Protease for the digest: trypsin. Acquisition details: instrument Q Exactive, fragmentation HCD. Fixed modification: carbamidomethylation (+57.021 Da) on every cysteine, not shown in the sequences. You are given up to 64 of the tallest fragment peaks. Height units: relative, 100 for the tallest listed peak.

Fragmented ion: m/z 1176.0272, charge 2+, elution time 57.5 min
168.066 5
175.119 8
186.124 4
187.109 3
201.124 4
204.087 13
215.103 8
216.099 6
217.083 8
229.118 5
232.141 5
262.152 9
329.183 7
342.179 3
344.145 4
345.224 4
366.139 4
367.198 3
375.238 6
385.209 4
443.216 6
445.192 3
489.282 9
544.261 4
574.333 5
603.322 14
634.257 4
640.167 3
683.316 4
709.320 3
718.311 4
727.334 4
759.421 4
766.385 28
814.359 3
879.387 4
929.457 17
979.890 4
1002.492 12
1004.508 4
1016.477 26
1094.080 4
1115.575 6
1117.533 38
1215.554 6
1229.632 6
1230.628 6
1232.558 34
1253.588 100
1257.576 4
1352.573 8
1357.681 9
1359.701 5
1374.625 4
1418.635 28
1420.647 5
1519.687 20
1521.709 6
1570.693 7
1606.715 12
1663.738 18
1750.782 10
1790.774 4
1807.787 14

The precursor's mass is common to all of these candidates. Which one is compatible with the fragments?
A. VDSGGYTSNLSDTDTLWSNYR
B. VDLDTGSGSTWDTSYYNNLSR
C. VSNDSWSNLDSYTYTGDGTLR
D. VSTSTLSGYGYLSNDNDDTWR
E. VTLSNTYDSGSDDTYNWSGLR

B. For the b and y ions, the match counts are 2 for A, 19 for B, 3 for C, 2 for D and 3 for E.

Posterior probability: 0.99
Peak identities: 175.119 [y1+], 187.109 [a2+], 201.124 [internal-LS], 215.103 [b2+], 217.083 [internal-DT], 229.118 [internal-DL], 262.152 [y2+], 342.179 [internal-NNL], 344.145 [internal-DLD], 375.238 [y3+], 443.216 [b4+], 445.192 [internal-DLDT], 489.282 [y4+], 544.261 [b5+], 603.322 [y5+], 727.334 [b8-H2O+], 766.385 [y6+], 814.359 [b9-H2O+], 929.457 [y7+], 1016.477 [y8+], 1117.533 [y9+], 1232.558 [y10+], 1418.635 [y11+], 1519.687 [y12+], 1606.715 [y13+], 1663.738 [y14+], 1750.782 [y15+], 1790.774 [y16-NH3+], 1807.787 [y16+]